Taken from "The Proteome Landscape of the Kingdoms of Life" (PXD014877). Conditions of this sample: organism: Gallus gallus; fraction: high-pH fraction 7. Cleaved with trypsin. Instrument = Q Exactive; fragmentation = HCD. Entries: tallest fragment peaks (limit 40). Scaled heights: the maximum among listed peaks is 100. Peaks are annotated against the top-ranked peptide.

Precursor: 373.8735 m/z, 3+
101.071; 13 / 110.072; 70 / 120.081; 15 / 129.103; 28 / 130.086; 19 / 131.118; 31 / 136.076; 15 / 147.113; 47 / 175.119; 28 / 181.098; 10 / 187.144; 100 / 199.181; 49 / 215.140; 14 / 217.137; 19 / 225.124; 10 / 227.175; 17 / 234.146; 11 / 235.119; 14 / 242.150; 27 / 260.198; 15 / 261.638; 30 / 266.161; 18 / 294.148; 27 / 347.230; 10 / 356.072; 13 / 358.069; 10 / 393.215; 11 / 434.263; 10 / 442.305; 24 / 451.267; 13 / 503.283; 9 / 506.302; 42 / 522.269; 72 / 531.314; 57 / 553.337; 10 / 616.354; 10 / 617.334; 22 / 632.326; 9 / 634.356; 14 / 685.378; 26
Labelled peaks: 175.119 is y1 +R; 451.267 is y3 +LY; 685.378 is y5 +PH; 235.119 is b2 +HP; 110.072 is immonium H; 136.076 is immonium Y
Best match: HPTVPHLYR - medium, 65% / MSKRPGGMKK - very low, 5%
More than one sequence is compatible with the scan.